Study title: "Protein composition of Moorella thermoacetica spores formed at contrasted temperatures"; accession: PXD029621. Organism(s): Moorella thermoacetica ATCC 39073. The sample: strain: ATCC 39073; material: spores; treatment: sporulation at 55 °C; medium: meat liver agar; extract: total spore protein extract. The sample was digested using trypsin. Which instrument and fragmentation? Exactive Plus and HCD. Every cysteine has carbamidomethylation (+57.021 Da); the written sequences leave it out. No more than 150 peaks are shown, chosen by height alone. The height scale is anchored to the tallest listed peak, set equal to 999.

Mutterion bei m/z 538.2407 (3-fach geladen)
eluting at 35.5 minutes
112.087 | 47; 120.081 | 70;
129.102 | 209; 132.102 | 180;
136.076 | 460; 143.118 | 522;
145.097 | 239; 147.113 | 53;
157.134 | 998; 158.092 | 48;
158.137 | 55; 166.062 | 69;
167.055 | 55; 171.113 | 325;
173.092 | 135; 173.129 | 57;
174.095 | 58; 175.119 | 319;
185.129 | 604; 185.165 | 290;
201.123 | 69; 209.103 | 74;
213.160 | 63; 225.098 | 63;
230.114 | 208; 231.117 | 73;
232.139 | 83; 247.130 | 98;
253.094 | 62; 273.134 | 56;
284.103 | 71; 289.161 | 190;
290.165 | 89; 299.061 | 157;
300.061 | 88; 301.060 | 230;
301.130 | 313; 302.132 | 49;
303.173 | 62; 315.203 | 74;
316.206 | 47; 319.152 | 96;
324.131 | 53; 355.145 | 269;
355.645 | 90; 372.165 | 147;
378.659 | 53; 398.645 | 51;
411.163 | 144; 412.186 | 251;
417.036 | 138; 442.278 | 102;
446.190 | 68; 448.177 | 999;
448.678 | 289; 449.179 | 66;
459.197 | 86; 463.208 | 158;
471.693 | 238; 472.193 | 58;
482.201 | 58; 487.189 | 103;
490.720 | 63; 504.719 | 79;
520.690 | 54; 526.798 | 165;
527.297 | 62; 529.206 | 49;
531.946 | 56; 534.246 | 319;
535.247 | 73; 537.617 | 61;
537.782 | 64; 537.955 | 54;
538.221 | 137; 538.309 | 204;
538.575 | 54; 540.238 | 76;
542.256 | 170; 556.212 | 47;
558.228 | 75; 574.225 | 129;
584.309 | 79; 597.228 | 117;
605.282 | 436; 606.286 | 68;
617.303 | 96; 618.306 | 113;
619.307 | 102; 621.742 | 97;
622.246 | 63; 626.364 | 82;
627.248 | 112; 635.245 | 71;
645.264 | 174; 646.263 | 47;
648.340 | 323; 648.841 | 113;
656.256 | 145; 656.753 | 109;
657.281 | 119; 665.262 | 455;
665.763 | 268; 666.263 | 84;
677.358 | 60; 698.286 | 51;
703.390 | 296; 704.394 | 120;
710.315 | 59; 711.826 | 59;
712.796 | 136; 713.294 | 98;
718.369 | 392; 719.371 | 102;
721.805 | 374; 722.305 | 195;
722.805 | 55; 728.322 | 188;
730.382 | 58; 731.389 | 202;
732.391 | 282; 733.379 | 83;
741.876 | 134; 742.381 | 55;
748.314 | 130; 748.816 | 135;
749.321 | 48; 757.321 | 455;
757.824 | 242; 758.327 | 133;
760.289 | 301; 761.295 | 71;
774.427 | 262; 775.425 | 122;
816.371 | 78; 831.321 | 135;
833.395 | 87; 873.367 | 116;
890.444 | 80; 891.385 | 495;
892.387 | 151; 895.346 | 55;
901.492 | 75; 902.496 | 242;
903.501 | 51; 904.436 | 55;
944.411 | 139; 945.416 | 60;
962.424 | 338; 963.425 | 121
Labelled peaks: 175.119 (y1 +R); 463.208 (y3 +CQ); 534.246 (y4 +A); 605.282 (y5 +A); 718.369 (y6 +L); 833.395 (y7 +D); 904.436 (y8 +A); 529.206 (y9++ +D(ca)); 621.742 (y11++ +GQ); 665.262 (y12++ +S); 721.805 (y13++ +I); 757.321 (y14++ +A); 171.113 (b2 +VA); 895.346 (b9); 158.092 (y1-NH3); 816.371 (y7-NH3); 520.690 (y9-NH3++); 656.256 (y12-H2O++); 712.796 (y13-H2O++); 748.314 (y14-H2O++); 748.816 (y14-NH3++); 143.118 (a2); 112.087 (imm R-NH3); 535.247 (y4 isotope); 606.286 (y5 isotope); 622.246 (y11++ isotope); 656.753 (y12-H2O++ isotope); 665.763 (y12++ isotope); 666.263 (y12++ 2nd isotope); 713.294 (y13-H2O++ isotope); 719.371 (y6 isotope); 722.305 (y13++ isotope); 722.805 (y13++ 2nd isotope); 749.321 (y14-NH3++ isotope); 757.824 (y14++ isotope); 758.327 (y14++ 2nd isotope)
Proposed peptide: VAISGQDADLAACQR with a calcium ion in place of two protons (+37.947 Da); the site is not settled
Assignment confidence: good
Close rivals: n/a
Protein: D-xylose-binding periplasmic protein (Moth_2022, Q2RGX1); Residues: 262-276; Measured neutral mass: 1611.700 Da